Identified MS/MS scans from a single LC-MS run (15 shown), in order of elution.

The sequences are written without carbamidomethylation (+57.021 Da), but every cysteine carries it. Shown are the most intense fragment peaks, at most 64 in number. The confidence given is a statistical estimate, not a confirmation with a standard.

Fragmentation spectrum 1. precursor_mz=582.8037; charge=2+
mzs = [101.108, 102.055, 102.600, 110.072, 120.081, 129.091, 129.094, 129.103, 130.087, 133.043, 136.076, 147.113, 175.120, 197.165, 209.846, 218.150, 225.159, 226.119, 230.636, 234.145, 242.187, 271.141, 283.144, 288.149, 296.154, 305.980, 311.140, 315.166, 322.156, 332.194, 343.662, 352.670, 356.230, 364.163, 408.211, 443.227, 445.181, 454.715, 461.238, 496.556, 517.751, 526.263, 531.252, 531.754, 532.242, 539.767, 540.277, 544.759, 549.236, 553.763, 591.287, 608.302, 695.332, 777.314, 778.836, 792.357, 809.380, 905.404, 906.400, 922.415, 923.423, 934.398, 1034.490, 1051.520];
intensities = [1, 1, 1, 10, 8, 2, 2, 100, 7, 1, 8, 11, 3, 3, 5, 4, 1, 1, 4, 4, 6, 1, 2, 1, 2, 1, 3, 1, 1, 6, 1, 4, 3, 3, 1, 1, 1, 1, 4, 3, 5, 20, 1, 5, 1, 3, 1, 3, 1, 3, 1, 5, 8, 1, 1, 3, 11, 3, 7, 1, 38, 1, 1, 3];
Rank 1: IKNNSFENAK
Confidence: confident
Modifications: none; Error: -0.5 ppm; Matched intensity: 73%; Measured neutral mass: 1163.593 Da
Assignments:
147.113	y1
218.150	y2
332.194	y3
461.238	y4
608.302	y5
695.332	y6
809.380	y7
923.423	y8
1051.520	y9
526.263	y9^2
242.187	b2
356.230	b3
129.103	y1-H2O
130.087	y1-NH3
315.166	y3-NH3
443.227	y4-H2O
792.357	y7-NH3
906.400	y8-NH3
1034.490	y9-NH3
517.751	y9-NH3^2
225.159	b2-NH3
540.277	b5-NH3
408.211	b7-H2O^2
101.108	immonium K
102.055	immonium E
120.081	immonium F

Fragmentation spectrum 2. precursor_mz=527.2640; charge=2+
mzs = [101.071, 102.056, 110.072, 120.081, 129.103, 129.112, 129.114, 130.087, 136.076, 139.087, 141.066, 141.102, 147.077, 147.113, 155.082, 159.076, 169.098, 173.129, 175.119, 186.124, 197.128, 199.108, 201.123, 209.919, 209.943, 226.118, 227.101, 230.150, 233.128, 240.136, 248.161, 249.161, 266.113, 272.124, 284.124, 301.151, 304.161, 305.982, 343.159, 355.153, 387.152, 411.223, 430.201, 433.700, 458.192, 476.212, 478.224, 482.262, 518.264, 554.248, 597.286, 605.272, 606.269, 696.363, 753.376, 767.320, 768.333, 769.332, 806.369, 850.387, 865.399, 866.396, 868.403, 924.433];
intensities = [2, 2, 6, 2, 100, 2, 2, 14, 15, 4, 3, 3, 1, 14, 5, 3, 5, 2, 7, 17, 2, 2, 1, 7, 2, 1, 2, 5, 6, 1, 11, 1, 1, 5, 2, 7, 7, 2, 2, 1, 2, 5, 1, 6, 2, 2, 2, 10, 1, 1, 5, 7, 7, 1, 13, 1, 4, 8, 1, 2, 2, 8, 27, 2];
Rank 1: GKDGVDAYTK
Confidence: confident
Modifications: none; Error: -0.4 ppm; Matched intensity: 67%; Measured neutral mass: 1052.513 Da
Assignments:
147.113	y1
248.161	y2
411.223	y3
482.262	y4
597.286	y5
696.363	y6
753.376	y7
868.403	y8
186.124	b2
301.151	b3
806.369	b8
129.103	y1-H2O
130.087	y1-NH3
230.150	y2-H2O
850.387	y8-H2O
169.098	b2-NH3
284.124	b3-NH3
518.264	parent-H2O^2
272.124	internal-DGV
343.159	internal-GVDA
387.152	internal-DGVD
136.076	immonium Y

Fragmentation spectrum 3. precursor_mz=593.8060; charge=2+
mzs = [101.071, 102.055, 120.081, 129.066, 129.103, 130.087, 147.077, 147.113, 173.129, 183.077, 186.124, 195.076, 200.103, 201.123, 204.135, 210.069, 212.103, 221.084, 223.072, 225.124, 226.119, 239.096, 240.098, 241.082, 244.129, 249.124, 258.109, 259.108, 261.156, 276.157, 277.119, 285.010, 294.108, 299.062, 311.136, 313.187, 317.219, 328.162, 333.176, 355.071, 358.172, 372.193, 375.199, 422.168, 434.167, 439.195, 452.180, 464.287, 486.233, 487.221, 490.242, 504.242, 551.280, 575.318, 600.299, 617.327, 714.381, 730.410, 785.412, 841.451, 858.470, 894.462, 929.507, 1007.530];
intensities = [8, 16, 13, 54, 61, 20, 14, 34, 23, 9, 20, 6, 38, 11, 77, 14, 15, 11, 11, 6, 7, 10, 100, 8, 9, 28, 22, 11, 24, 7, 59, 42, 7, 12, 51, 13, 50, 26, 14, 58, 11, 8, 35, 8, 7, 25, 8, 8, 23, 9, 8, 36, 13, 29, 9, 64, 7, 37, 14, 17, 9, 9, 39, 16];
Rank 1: EQAQIIENNK
Confidence: confident
Modifications: none; Error: -1.3 ppm; Matched intensity: 51%; Measured neutral mass: 1185.597 Da
Assignments:
147.113	y1
261.156	y2
375.199	y3
504.242	y4
617.327	y5
730.410	y6
858.470	y7
929.507	y8
258.109	b2
129.103	y1-H2O
130.087	y1-NH3
244.129	y2-NH3
358.172	y3-NH3
486.233	y4-H2O
487.221	y4-NH3
600.299	y5-NH3
841.451	y7-NH3
240.098	b2-H2O
241.082	b2-NH3
311.136	b3-H2O
439.195	b4-H2O
102.055	a1
200.103	internal-QA
313.187	internal-AQI
328.162	internal-QAQ
101.071	immonium Q

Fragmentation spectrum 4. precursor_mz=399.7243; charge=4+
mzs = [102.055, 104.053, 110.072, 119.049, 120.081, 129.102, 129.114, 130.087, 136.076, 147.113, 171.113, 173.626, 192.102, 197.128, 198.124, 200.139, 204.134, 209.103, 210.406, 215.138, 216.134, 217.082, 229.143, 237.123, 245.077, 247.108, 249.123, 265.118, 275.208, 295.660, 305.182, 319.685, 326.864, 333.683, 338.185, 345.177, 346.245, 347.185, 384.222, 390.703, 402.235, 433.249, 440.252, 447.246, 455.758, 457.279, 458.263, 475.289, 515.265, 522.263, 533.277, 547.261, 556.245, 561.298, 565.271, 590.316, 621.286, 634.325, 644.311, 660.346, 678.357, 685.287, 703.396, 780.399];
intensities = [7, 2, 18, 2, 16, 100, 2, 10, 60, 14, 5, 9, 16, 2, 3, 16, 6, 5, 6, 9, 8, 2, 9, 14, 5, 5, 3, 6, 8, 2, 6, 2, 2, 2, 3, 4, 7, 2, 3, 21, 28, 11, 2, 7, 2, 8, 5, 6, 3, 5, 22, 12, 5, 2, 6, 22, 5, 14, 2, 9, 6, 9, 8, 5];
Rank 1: SKEIAHNLIDEAKK
Confidence: confident
Modifications: none; Error: +0.1 ppm; Matched intensity: 46%; Measured neutral mass: 1594.868 Da
Assignments:
147.113	y1
275.208	y2
346.245	y3
173.626	y3^2
475.289	y4
590.316	y5
295.660	y5^2
703.396	y6
216.134	b2
345.177	b3
458.263	b4
333.683	b6^2
780.399	b7
390.703	b7^2
447.246	b8^2
561.298	b10^2
129.102	y1-H2O
130.087	y1-NH3
457.279	y4-H2O
229.143	y4-H2O^2
198.124	b2-H2O
440.252	b4-H2O
102.055	immonium E
110.072	immonium H
Another precursor seems to contribute: YTMPTGK [z=2] - y2 204.134, b2 265.118, y3 305.182, y4 402.235, y5 533.277, y6 634.325

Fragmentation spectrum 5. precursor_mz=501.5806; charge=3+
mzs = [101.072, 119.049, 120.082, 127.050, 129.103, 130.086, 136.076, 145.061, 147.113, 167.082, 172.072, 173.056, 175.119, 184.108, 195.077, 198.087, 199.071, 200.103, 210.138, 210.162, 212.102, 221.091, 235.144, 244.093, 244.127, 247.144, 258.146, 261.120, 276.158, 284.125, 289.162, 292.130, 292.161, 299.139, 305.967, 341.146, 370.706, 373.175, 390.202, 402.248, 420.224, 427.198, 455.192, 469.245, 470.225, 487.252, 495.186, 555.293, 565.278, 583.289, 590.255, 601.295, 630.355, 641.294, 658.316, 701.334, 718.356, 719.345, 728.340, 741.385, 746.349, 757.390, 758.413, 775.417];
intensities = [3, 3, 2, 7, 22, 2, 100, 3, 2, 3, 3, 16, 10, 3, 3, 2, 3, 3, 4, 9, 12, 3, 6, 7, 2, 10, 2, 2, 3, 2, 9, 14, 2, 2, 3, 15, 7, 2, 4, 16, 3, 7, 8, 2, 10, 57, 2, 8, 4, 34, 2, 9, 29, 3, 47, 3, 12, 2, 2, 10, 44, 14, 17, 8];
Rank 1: KYGAYYVGNPNEK
Confidence: confident
Modifications: none; Error: -0.1 ppm; Matched intensity: 69%; Measured neutral mass: 1501.720 Da
Assignments:
147.113	y1
276.158	y2
390.202	y3
487.252	y4
244.127	y4^2
601.295	y5
658.316	y6
757.390	y7
292.161	b2
420.224	b4
583.289	b5
746.349	b6
129.103	y1-H2O
130.086	y1-NH3
258.146	y2-H2O
373.175	y3-NH3
469.245	y4-H2O
470.225	y4-NH3
641.294	y6-NH3
565.278	b5-H2O
728.340	b6-H2O
555.293	a5
718.356	a6
172.072	internal-GN
184.108	internal-NP-CO
212.102	internal-NP
221.091	internal-YG
244.093	internal-NE
292.130	internal-YGA
341.146	internal-PNE
455.192	internal-YGAY
136.076	immonium Y

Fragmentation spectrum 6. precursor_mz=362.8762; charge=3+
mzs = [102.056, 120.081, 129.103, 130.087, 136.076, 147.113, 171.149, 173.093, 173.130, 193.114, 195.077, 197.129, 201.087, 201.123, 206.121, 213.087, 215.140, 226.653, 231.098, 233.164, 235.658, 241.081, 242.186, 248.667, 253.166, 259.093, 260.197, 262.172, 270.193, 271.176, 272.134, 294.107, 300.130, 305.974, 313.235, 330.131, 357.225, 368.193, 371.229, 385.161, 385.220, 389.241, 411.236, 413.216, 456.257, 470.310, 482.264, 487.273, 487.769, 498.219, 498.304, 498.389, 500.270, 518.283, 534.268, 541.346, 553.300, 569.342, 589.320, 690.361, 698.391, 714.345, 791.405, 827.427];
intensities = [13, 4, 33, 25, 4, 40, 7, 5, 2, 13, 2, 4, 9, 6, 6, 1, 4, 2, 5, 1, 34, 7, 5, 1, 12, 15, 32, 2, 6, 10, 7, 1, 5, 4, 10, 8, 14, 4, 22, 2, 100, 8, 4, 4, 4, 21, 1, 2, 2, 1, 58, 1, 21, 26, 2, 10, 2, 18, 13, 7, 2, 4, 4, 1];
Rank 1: IRDLAEELK
Confidence: confident
Modifications: none; Error: -1.2 ppm; Matched intensity: 79%; Measured neutral mass: 1085.607 Da
Assignments:
147.113	y1
260.197	y2
389.241	y3
518.283	y4
589.320	y5
487.273	y8^2
270.193	b2
385.220	b3
193.114	b3^2
498.304	b4
569.342	b5
698.391	b6
827.427	b7
129.103	y1-H2O
130.087	y1-NH3
242.186	y2-H2O
371.229	y3-H2O
500.270	y4-H2O
253.166	b2-NH3
368.193	b3-NH3
357.225	a3
470.310	a4
541.346	a5
173.093	internal-AE-CO
201.087	internal-AE
231.098	internal-EE-CO
241.081	internal-EE-H2O
259.093	internal-EE
272.134	internal-RD
330.131	internal-AEE
456.257	internal-RDLA
102.056	immonium E

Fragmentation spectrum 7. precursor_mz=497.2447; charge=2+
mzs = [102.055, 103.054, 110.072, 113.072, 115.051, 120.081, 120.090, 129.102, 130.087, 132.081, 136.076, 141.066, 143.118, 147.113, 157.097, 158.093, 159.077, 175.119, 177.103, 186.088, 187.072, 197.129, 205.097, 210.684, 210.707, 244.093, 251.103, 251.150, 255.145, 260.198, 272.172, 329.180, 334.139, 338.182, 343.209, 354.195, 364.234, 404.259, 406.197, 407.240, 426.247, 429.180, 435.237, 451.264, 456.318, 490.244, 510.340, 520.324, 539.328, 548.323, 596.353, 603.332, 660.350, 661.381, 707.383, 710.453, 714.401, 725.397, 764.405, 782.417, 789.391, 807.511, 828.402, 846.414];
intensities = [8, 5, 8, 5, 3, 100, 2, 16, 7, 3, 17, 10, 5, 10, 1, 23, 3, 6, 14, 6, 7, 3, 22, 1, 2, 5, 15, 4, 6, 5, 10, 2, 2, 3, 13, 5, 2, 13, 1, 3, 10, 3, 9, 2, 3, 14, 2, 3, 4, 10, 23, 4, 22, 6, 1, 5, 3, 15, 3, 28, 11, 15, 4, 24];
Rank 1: FGEGLM[Oxidation]APR
Confidence: confident
Modifications: oxidation on M6; Error: -0.1 ppm; Matched intensity: 63%; Measured neutral mass: 992.475 Da
Assignments:
175.119	y1
272.172	y2
343.209	y3
490.244	y4
603.332	y5
660.350	y6
789.391	y7
846.414	y8
205.097	b2
334.139	b3
158.093	y1-NH3
255.145	y2-NH3
426.247	y4-CH4SO
539.328	y5-CH4SO
596.353	y6-CH4SO
725.397	y7-CH4SO
782.417	y8-CH4SO
828.402	y8-H2O
177.103	a2
159.077	internal-GE-CO
187.072	internal-GE
244.093	internal-GEG
102.055	immonium E
120.081	immonium F

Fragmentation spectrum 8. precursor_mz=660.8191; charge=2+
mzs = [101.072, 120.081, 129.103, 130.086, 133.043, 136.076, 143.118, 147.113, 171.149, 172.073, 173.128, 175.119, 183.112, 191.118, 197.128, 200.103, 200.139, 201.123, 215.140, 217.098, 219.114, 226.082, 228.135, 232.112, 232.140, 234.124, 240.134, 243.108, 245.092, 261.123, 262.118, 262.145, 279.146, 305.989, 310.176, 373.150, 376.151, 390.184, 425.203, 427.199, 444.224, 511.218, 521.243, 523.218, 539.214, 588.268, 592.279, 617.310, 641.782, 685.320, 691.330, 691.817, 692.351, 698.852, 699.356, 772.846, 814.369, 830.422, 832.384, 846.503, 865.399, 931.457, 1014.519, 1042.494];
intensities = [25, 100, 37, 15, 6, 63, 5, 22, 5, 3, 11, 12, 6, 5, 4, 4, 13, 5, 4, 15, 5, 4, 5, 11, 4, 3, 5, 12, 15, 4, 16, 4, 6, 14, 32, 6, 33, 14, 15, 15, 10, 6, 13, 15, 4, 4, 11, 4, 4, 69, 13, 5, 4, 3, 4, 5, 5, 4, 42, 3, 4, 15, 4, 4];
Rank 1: FNQVFPYDYK
Confidence: confident
Modifications: none; Error: +3.8 ppm; Matched intensity: 68%; Measured neutral mass: 1319.624 Da
Assignments:
147.113	y1
310.176	y2
425.203	y3
588.268	y4
685.320	y5
832.384	y6
931.457	y7
262.118	b2
129.103	y1-H2O
130.086	y1-NH3
1042.494	y8-NH3
245.092	b2-NH3
373.150	b3-NH3
234.124	a2
200.139	internal-QV-CO
228.135	internal-QV
243.108	internal-NQ
261.123	internal-PY
376.151	internal-PYD
523.218	internal-FPYD
539.214	internal-PYDY
101.072	immonium Q
120.081	immonium F
136.076	immonium Y

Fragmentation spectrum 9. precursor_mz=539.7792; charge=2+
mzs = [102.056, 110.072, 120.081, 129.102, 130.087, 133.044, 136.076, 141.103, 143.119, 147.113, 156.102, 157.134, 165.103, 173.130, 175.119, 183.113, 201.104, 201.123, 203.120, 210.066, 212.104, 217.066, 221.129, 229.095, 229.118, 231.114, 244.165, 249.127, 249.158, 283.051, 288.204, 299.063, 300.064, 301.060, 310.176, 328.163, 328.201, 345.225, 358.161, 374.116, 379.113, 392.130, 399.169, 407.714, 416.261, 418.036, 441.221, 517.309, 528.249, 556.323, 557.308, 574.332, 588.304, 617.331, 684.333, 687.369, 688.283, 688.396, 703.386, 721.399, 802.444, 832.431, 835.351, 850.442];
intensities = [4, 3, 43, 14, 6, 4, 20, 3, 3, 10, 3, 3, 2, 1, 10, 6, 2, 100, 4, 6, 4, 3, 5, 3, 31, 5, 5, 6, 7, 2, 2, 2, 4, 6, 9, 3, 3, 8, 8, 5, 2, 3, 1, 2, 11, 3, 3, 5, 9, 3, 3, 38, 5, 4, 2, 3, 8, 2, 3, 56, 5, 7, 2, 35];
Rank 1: DLEFGTAGLR
Confidence: confident
Modifications: none; Error: -1.5 ppm; Matched intensity: 64%; Measured neutral mass: 1077.544 Da
Assignments:
175.119	y1
288.204	y2
345.225	y3
416.261	y4
517.309	y5
574.332	y6
721.399	y7
850.442	y8
229.118	b2
358.161	b3
328.201	y3-NH3
556.323	y6-H2O
557.308	y6-NH3
703.386	y7-H2O
832.431	y8-H2O
201.123	a2
102.056	immonium E
120.081	immonium F

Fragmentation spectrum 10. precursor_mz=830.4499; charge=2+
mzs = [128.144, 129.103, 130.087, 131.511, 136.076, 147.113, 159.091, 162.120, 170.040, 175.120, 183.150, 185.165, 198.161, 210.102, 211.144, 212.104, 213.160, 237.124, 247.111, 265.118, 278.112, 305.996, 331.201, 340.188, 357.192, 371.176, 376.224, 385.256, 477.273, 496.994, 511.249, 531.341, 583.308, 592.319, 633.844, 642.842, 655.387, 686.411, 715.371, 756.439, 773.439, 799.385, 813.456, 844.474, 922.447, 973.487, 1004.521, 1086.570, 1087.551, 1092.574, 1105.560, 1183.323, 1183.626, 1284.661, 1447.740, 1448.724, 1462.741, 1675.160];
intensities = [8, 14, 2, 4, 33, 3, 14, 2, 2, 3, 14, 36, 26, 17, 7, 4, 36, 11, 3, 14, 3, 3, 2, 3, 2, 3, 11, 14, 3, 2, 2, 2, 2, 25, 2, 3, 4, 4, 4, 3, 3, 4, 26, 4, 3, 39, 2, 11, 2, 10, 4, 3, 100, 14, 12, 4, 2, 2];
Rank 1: IVYTPLCGTGNVPIR
Confidence: confident
Modifications: only the fixed ones; Error: +2.3 ppm; Matched intensity: 72%; Measured neutral mass: 1658.885 Da
Assignments:
175.120	y1
385.256	y3
655.387	y6
756.439	y7
813.456	y8
973.487	y9
1086.570	y10
1183.626	y11
592.319	y11^2
1284.661	y12
642.842	y12^2
1447.740	y13
213.160	b2
376.224	b3
477.273	b4
583.308	y11-H2O^2
633.844	y12-H2O^2
715.371	y13-H2O^2
185.165	a2
183.150	internal-PL-CO
211.144	internal-PL
237.124	internal-YT-CO
265.118	internal-YT
371.176	internal-PLC
136.076	immonium Y

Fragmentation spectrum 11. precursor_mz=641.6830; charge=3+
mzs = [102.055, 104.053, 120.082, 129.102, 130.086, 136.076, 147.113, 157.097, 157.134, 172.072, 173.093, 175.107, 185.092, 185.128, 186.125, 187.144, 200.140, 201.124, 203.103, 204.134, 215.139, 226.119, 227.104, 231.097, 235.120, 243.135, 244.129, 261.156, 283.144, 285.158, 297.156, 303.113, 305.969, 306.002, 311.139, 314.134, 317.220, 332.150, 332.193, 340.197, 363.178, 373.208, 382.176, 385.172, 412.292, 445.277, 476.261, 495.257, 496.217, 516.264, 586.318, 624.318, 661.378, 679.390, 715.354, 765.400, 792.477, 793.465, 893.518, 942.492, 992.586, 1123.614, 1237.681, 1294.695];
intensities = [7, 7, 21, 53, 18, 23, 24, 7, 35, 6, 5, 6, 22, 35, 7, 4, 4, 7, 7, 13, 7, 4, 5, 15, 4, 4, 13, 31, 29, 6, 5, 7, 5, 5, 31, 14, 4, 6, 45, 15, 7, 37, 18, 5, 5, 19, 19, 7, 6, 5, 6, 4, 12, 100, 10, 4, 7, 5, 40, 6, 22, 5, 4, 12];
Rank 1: IATTEIGNMVTIPHGAIGK
Confidence: confident
Modifications: none; Error: -1.2 ppm; Matched intensity: 50%; Measured neutral mass: 1922.027 Da
Assignments:
147.113	y1
204.134	y2
317.220	y3
445.277	y5
679.390	y7
340.197	y7^2
792.477	y8
893.518	y9
992.586	y10
1123.614	y11
1237.681	y12
1294.695	y13
185.128	b2
516.264	b5
129.102	y1-H2O
130.086	y1-NH3
186.125	y2-H2O
157.134	a2
285.158	internal-IGN
303.113	internal-GNM
363.178	internal-PHGA
476.261	internal-PHGAI
102.055	immonium E
104.053	immonium M

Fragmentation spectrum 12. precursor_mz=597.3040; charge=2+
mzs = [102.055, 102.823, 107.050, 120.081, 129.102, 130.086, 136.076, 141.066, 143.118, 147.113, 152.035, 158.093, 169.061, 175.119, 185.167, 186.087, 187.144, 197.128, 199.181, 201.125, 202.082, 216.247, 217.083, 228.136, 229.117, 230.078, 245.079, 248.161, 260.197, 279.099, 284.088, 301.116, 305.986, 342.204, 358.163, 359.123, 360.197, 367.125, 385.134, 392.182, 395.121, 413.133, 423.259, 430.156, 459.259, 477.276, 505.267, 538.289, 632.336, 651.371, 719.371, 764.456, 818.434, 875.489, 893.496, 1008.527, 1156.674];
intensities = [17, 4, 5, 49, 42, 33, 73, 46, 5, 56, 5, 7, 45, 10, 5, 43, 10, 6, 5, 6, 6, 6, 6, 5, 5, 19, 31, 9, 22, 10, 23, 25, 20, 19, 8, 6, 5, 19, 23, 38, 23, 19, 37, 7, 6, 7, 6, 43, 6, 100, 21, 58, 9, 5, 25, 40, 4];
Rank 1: ANDEILDYLK
Confidence: confident
Modifications: none; Error: -3.5 ppm; Matched intensity: 74%; Measured neutral mass: 1192.593 Da
Assignments:
147.113	y1
260.197	y2
423.259	y3
538.289	y4
651.371	y5
764.456	y6
893.496	y7
1008.527	y8
186.087	b2
301.116	b3
430.156	b4
129.102	y1-H2O
130.086	y1-NH3
875.489	y7-H2O
169.061	b2-NH3
284.088	b3-NH3
413.133	b4-NH3
158.093	a2
201.125	internal-LD-CO
202.082	internal-ND-CO
217.083	internal-DE-CO
229.117	internal-LD
230.078	internal-ND
245.079	internal-DE
279.099	internal-DY
342.204	internal-ILD
358.163	internal-DEI
359.123	internal-NDE
392.182	internal-LDY
505.267	internal-ILDY
102.055	immonium E
136.076	immonium Y

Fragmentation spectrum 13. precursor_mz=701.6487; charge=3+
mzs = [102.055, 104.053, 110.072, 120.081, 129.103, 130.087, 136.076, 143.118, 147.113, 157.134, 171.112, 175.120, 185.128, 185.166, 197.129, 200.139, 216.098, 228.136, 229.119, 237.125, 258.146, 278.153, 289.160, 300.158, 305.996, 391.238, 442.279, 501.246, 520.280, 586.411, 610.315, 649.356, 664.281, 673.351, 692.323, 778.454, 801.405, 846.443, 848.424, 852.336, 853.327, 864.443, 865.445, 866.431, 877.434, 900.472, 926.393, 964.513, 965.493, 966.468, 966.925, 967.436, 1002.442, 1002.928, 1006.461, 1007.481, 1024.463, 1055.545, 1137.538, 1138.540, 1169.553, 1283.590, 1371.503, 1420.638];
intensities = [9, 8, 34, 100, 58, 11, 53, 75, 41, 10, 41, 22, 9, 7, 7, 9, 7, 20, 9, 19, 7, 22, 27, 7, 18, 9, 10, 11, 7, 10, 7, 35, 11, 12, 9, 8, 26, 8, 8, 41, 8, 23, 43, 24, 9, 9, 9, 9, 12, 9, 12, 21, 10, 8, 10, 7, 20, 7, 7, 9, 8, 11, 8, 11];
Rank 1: VASDFYHNYEEDIELMK
Confidence: confident
Modifications: none; Error: -2.9 ppm; Matched intensity: 49%; Measured neutral mass: 2101.924 Da
Assignments:
147.113	y1
278.153	y2
391.238	y3
520.280	y4
877.434	y7
1006.461	y8
1169.553	y9
1283.590	y10
1420.638	y11
966.925	y15^2
1002.442	y16^2
171.112	b2
258.146	b3
129.103	y1-H2O
130.087	y1-NH3
143.118	a2
229.119	internal-DI
102.055	immonium E
104.053	immonium M
110.072	immonium H
120.081	immonium F
136.076	immonium Y

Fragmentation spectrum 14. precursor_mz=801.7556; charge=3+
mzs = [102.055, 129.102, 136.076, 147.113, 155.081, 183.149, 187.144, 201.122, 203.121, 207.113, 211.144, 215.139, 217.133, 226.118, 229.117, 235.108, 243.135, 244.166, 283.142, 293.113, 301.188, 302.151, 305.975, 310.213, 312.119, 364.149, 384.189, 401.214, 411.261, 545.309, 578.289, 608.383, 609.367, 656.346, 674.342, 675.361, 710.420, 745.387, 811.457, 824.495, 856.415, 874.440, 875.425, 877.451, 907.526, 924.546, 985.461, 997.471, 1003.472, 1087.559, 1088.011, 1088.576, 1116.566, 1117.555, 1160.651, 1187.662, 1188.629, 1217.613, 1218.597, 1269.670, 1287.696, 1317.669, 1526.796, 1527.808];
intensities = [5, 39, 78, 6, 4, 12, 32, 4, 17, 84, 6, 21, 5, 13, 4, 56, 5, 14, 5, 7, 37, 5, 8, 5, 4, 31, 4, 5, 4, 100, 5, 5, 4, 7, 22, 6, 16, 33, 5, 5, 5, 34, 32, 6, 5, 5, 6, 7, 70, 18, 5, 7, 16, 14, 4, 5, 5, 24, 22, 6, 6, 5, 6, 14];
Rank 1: AYELTGNKPIVTIEEAEPFGPK
Confidence: confident
Modifications: none; Error: +3.3 ppm; Matched intensity: 78%; Measured neutral mass: 2402.245 Da
Assignments:
147.113	y1
244.166	y2
301.188	y3
545.309	y5
674.342	y6
745.387	y7
874.440	y8
1003.472	y9
1116.566	y10
1217.613	y11
1526.796	y14
235.108	b2
364.149	b3
578.289	b5
877.451	b8
1087.559	b10
1287.696	b12
129.102	y1-H2O
656.346	y6-H2O
856.415	y8-H2O
985.461	y9-H2O
1269.670	b12-H2O
207.113	a2
155.081	internal-GP
183.149	internal-PI-CO
187.144	internal-LT-CO
201.122	internal-VT
211.144	internal-PI
215.139	internal-LT
243.135	internal-EL
293.113	internal-YE
302.151	internal-PFG
310.213	internal-PIV
401.214	internal-TGNK
411.261	internal-PIVT
102.055	immonium E
136.076	immonium Y

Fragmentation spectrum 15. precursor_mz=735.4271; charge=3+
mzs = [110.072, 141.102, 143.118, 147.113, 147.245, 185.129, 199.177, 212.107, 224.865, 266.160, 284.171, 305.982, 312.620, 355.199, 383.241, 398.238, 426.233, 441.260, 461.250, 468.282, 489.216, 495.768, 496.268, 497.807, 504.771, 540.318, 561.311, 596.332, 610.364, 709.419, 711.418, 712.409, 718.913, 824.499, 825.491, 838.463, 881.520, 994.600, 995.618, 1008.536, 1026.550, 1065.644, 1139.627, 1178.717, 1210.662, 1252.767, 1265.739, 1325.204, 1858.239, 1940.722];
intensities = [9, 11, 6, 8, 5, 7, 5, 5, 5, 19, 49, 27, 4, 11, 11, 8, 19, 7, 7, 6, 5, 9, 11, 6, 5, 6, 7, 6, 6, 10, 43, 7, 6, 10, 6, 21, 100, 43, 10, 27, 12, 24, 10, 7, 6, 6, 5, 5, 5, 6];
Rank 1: APSGIIGLETSLALGITNLVHK
Confidence: confident
Modifications: none; Error: +0.8 ppm; Matched intensity: 76%; Measured neutral mass: 2203.259 Da
Assignments:
147.113	y1
284.171	y2
383.241	y3
610.364	y5
711.418	y6
824.499	y7
881.520	y8
441.260	y8^2
994.600	y9
497.807	y9^2
1065.644	y10
1178.717	y11
1265.739	y12
426.233	b5
596.332	b7
709.419	b8
838.463	b9
1026.550	b11
1139.627	b12
1210.662	b13
266.160	y2-H2O
1008.536	b11-H2O
141.102	a2
398.238	a5
185.129	internal-LA
355.199	internal-PSGI
468.282	internal-PSGII
110.072	immonium H

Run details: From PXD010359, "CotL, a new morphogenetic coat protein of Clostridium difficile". The sample analysed here came from Clostridioides difficile 630. Sample details: strain: 630; material: spores; extract: total spore proteins, urea 8 M. Protease: trypsin. Measured on Q Exactive HF (HCD).